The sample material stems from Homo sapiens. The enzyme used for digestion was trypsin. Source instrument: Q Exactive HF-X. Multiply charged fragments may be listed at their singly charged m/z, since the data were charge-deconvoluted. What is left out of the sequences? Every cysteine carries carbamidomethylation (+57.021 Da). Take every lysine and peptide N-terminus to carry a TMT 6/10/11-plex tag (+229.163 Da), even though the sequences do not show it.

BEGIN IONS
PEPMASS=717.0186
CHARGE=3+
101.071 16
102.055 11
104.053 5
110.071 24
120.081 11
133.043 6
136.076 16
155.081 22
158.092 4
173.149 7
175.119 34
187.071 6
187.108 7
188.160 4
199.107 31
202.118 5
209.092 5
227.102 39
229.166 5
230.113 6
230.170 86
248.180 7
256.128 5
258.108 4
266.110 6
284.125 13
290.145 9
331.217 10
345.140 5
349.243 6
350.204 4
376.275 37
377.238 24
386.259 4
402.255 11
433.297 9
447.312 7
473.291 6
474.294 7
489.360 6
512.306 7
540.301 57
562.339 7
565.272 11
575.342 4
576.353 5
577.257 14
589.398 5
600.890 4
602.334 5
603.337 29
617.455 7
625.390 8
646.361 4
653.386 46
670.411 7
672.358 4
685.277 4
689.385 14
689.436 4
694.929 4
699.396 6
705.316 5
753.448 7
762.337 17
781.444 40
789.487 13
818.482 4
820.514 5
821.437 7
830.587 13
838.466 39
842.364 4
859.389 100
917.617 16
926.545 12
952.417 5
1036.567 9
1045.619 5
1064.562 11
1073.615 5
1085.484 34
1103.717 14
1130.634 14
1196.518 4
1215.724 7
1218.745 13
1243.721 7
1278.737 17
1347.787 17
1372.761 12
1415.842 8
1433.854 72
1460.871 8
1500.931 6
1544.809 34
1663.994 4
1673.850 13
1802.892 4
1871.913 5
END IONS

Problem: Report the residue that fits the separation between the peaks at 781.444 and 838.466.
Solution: The gap comes to 57.022. The residue that fits is glycine (G), residue mass 57.021.

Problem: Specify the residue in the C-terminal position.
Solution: Arginine, symbol R.

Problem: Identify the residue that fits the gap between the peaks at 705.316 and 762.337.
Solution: The residue mass of glycine (G) is 57.021, which matches the gap of 57.021.

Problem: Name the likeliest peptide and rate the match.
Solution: FYLQGPEPEPGQGTEDR
Match confidence: confident, 99%

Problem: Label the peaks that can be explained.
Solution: 175.119 = y1, 290.145 = y2, 577.257 = y5, 705.316 = y6, 762.337 = y7, 859.389 = y8, 1085.484 = y10, 377.238 = b1, 540.301 = b2, 653.386 = b3, 781.444 = b4, 838.466 = b5, 1064.562 = b7, 158.092 = y1-NH3, 842.364 = y8-NH3, 1196.518 = y11-H2O, 821.437 = b5-NH3, 349.243 = a1, 512.306 = a2, 625.390 = a3, 753.448 = a4, 1036.567 = a7, 284.125 = internal-GPE, 101.071 = imm(Q), 102.055 = imm(E), 120.081 = imm(F), 136.076 = imm(Y), 230.170 = whole tag

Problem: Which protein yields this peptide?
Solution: Laminin subunit alpha-5 (LAMA5, O15230), residues 2764 to 2780.

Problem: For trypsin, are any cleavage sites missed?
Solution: Zero missed sites.